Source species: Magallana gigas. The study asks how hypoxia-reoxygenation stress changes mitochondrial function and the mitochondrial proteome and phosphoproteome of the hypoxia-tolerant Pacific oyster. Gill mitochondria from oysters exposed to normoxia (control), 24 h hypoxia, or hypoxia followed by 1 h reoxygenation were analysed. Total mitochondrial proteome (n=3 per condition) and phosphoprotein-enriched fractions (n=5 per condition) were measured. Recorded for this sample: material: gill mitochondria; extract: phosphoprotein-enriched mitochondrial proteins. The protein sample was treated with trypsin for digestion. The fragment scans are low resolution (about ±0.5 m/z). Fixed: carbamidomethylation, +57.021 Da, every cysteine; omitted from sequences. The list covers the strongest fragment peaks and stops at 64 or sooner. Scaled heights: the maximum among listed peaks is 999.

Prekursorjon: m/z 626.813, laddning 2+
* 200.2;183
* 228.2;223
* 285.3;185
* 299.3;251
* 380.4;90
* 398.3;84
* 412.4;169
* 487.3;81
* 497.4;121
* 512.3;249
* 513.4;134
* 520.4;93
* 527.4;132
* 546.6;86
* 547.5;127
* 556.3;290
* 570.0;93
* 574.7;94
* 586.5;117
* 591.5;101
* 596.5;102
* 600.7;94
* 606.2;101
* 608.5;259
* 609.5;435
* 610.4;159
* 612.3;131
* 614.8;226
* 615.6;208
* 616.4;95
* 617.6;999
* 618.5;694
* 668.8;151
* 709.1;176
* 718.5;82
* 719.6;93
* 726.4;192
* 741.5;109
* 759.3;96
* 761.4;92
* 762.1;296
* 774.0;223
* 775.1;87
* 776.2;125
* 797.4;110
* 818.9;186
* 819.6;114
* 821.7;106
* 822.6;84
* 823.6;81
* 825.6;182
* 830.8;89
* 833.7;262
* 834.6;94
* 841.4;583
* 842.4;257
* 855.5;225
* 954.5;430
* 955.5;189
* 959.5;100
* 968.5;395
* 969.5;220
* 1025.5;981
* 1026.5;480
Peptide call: NIALDVDSSYR (prob. 99%)
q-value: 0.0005
Interpreted peaks:
* 200.2;183 = a2
* 228.2;223 = b2
* 285.3;185 = ?
* 299.3;251 = b3
* 380.4;90 = ?
* 398.3;84 = ?
* 412.4;169 = b4
* 487.3;81 = ?
* 497.4;121 = ?
* 512.3;249 = y4
* 513.4;134 = ?
* 520.4;93 = ?
* 527.4;132 = b5
* 546.6;86 = ?
* 547.5;127 = ?
* 556.3;290 = ?
* 570.0;93 = y10^2+
* 574.7;94 = ?
* 586.5;117 = ?
* 591.5;101 = ?
* 596.5;102 = ?
* 600.7;94 = ?
* 606.2;101 = ?
* 608.5;259 = b6-H2O
* 609.5;435 = ?
* 610.4;159 = ?
* 612.3;131 = ?
* 614.8;226 = ?
* 615.6;208 = ?
* 616.4;95 = ?
* 617.6;999 = prec-H2O^2+
* 618.5;694 = ?
* 668.8;151 = ?
* 709.1;176 = ?
* 718.5;82 = ?
* 719.6;93 = ?
* 726.4;192 = y6
* 741.5;109 = b7
* 759.3;96 = ?
* 761.4;92 = ?
* 762.1;296 = ?
* 774.0;223 = ?
* 775.1;87 = ?
* 776.2;125 = ?
* 797.4;110 = ?
* 818.9;186 = ?
* 819.6;114 = ?
* 821.7;106 = ?
* 822.6;84 = ?
* 823.6;81 = ?
* 825.6;182 = ?
* 830.8;89 = ?
* 833.7;262 = ?
* 834.6;94 = ?
* 841.4;583 = y7
* 842.4;257 = y7 M+1
* 855.5;225 = ?
* 954.5;430 = y8
* 955.5;189 = y8 M+1
* 959.5;100 = ?
* 968.5;395 = ?
* 969.5;220 = ?
* 1025.5;981 = y9
* 1026.5;480 = y9 M+1